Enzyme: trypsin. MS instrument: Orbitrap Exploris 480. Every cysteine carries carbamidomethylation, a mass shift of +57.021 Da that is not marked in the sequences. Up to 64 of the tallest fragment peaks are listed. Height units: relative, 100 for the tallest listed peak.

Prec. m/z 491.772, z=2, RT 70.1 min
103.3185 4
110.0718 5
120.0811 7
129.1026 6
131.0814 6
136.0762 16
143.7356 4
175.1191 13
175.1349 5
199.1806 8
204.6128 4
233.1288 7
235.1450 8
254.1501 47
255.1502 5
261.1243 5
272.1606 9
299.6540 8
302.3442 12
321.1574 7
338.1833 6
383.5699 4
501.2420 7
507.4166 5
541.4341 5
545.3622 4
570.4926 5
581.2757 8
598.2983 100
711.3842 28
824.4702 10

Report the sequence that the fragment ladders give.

Precursor neutral mass is 981.529 Da (m/z 491.772, charge state 2+).

From a start of water plus a proton (19.018), the y ions read from the C-terminal end:
y1 175.1191: +156.1013 = R
y2 338.1833: +163.0642 = Y
y3 501.2420: +163.0587 = Y
y4 598.2983: +97.0563 = P
y5 711.3842: +113.0859 = L/I
y6 824.4702: +113.0860 = L/I
Beyond the last y ion, up to the whole peptide (MH+): 158.07 = a mass that would fit A + S, or G + T

The steps fix [158.07 Da]LLPYYR, where a mass stands for residues that they leave open. Each L may be isoleucine.

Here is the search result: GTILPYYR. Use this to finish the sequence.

158.07: GT, 158.069 by calculation
Total: 981.528 Da calculated, 981.529 Da from the precursor.

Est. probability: 99%
Annotated peaks:
| m/z | ion |
|---|---|
| 131.08 | a2 |
| 136.08 | imm(Y) |
| 175.12 | y1 |
| 233.13 | int(PY-CO) |
| 254.15 | b3-H2O |
| 261.12 | int(PY) |
| 272.16 | b3 |
| 299.65 | y4++ |
| 321.16 | y2-NH3 |
| 338.18 | y2 |
| 501.24 | y3 |
| 581.28 | y4-NH3 |
| 598.30 | y4 |
| 711.38 | y5 |
| 824.47 | y6 |